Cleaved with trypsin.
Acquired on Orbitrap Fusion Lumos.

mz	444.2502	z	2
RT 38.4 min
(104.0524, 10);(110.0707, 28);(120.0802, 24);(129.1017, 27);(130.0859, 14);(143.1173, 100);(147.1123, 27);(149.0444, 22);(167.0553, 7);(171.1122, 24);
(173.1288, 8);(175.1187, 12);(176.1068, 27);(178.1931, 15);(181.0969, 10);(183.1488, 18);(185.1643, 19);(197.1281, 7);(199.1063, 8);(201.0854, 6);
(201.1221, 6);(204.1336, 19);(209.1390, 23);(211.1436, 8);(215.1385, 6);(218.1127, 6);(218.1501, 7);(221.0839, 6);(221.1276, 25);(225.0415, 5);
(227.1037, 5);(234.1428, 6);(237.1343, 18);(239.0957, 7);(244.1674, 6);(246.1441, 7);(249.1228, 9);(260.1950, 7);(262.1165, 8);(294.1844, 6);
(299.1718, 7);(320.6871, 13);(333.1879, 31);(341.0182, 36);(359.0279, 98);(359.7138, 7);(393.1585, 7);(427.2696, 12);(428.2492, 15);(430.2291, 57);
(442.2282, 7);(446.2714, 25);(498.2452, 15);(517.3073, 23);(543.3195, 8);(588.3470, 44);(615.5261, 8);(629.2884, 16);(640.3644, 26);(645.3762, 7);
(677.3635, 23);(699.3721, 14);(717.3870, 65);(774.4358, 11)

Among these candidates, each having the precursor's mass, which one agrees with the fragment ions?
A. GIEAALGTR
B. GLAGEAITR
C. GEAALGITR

Selected: A, GIEAALGTR. Ion matches (b and y): 8 for A, 4 for B and 3 for C.

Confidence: confident
Peak annotations: 143.12 (a2); 717.39 (y7); 588.35 (y6); 333.19 (y3); 446.27 (y4); 171.11 (b2); 517.31 (y5); 699.37 (y7-H2O); 175.12 (y1); 442.23 (b5)